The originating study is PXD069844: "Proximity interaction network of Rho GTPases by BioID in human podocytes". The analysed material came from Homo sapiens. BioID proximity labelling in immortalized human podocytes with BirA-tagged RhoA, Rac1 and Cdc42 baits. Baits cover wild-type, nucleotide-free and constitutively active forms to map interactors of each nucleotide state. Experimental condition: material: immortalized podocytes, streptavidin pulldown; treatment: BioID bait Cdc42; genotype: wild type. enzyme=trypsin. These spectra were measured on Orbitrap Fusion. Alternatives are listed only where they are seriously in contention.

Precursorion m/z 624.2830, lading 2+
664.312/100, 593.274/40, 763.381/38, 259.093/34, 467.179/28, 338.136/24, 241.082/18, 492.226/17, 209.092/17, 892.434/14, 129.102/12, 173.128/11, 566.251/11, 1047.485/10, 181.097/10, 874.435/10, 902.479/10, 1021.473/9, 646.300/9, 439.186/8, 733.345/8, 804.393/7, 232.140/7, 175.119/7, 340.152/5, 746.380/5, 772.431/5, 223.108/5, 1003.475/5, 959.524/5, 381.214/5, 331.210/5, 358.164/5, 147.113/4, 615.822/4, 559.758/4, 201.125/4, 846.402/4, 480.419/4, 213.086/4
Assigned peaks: y1 +R 175.12, y2 +G 232.14, y3 +V 331.21, y4 +C[Carboxymethyl] 492.23, y5 +T 593.27, y6 +A 664.31, y7 +V 763.38, y8 +E 892.43, y9 +E 1021.47, y10++ +P 559.76, y6-H2O 646.30, y9-H2O 1003.48, b2-H2O 209.09, b3-H2O 338.14, b4-H2O 467.18, b5-H2O 566.25, internal EE-H2O 241.08, internal EE 259.09, internal EEV-H2O 340.15, internal EEV 358.16
Sequence: EPEEVATC[Carboxymethyl]VGR
Probability: 0.99
Alternative assignments: -
Precursor mass error: +1.2 ppm | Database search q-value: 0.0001 | Protein match: Cell surface glycoprotein MUC18 (MCAM, P43121) | Position in protein: 154-164